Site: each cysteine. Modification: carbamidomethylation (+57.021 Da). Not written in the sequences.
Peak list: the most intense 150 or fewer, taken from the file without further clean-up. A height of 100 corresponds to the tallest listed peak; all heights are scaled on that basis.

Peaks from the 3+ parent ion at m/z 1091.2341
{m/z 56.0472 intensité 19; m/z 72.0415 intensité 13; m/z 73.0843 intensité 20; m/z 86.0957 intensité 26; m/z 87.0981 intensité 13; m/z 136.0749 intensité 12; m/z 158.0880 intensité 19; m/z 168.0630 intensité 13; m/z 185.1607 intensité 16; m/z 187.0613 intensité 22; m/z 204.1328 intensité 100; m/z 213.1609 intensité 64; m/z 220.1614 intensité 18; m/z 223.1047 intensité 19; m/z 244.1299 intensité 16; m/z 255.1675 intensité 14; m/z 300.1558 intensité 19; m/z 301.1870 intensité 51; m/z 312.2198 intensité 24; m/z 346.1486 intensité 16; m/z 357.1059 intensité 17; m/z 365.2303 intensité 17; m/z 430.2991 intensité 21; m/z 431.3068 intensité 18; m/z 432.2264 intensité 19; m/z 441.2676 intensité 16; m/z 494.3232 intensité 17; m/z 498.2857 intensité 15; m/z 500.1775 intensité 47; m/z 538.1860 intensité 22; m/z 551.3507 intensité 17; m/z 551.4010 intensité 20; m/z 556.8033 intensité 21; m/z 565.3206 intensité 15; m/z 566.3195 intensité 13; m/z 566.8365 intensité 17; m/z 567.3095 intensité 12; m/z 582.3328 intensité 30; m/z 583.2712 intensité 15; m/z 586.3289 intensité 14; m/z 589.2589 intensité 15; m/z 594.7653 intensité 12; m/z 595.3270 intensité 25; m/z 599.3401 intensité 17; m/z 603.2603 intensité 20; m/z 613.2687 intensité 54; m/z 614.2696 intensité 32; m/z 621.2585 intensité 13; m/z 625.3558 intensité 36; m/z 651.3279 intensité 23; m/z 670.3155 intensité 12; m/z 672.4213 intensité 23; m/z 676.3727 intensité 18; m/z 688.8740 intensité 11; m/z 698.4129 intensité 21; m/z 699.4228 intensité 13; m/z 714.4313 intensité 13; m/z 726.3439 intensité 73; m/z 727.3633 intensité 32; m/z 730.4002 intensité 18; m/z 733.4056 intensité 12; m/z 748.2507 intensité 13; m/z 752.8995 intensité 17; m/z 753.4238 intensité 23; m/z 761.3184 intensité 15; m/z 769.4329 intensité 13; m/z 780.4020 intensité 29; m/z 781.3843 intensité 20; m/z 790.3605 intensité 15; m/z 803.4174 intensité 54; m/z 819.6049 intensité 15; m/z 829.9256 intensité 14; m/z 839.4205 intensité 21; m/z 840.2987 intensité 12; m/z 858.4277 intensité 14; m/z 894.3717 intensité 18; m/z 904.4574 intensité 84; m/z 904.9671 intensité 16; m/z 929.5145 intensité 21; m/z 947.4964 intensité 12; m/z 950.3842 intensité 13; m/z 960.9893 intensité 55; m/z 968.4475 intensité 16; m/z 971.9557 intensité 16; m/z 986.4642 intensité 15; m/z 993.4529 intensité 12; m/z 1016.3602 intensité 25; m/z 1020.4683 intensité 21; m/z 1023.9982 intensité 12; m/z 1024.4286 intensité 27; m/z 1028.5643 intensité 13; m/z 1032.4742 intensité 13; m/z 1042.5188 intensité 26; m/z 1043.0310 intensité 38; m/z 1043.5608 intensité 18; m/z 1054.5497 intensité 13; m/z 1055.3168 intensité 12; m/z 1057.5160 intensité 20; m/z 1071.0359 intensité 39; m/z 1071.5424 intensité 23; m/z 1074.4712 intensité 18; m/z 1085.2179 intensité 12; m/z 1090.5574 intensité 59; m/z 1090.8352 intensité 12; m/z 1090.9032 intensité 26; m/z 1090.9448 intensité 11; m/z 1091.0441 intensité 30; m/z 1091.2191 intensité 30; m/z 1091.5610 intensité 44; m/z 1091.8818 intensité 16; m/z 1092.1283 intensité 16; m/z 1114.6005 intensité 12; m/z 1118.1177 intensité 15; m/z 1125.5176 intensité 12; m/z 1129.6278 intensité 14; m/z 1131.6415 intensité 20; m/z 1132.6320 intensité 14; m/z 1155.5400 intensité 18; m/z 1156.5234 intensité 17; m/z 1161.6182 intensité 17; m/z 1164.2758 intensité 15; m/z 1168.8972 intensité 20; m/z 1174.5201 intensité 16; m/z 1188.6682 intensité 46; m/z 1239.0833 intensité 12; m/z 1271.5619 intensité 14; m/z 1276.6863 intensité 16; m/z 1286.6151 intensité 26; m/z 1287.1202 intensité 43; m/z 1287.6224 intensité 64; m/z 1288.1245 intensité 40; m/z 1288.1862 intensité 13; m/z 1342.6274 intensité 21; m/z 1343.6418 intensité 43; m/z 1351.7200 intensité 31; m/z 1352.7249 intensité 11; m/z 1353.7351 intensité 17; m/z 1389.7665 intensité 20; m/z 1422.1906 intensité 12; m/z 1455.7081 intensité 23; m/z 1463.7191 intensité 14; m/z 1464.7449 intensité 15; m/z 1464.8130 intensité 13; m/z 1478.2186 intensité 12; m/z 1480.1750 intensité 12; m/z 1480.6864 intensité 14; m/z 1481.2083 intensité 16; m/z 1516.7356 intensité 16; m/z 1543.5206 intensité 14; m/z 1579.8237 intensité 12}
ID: LIHHAVNSGVTFLDTSDIYGPFTNEILLGK (prob. 90%)
Mods: none
Chemical formula: C150H231N37O45
Explained intensity: 26%
Bonds covered: 14 of 29
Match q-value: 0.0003
Measured neutral mass: 3270.680 Da
Assigned peaks:
| m/z | ion |
|---|---|
| 204.1328 | y2 |
| 904.4574 | b17++ |
| 960.9893 | b18++ |
| 803.4174 | b15++ |
| 1188.6682 | y11 |
| 1071.0359 | b20++ |
| 1351.7200 | y12 |
| 1042.5188 | b19++ |
| 86.0957 | L/I immonium |
| 1071.5424 | b20++ M+1 |
| 672.4213 | y6 |
| 556.8033 | b11-NH3++ |
| 430.2991 | y4 |
| 1389.7665 | b13 |
| 1131.6415 | y10 |
| 676.3727 | y12++ |
| 1353.7351 | y12 M+2 |
| 752.8995 | b14++ |
| 1276.6863 | b12 |
| 244.1299 | int. SGV |
| 904.9671 | b17++ M+1 |
| 589.2589 | int. PFTNE |
| 565.3206 | b11++ |
| 586.3289 | y11-NH3++ |
| 1129.6278 | b11 |
| 1028.5643 | b10 |
| 769.4329 | y7-NH3 |
| 1464.8130 | y13 |
| 1114.6005 | y10-NH3 |
| 1579.8237 | y14 |
| 1085.2179 | prec-H2O+++ |
| 136.0749 | Y immonium |
| 1352.7249 | y12 M+1 |

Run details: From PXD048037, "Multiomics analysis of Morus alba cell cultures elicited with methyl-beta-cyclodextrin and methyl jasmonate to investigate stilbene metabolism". The sample derives from Morus alba. Sample details: material: suspension culture cells; extract: total protein, phenol extraction, tryptic digest; time: 24 h. The protease used was trypsin. Spectra were recorded on 6550 iFunnel Q-TOF LC/MS using CID fragmentation.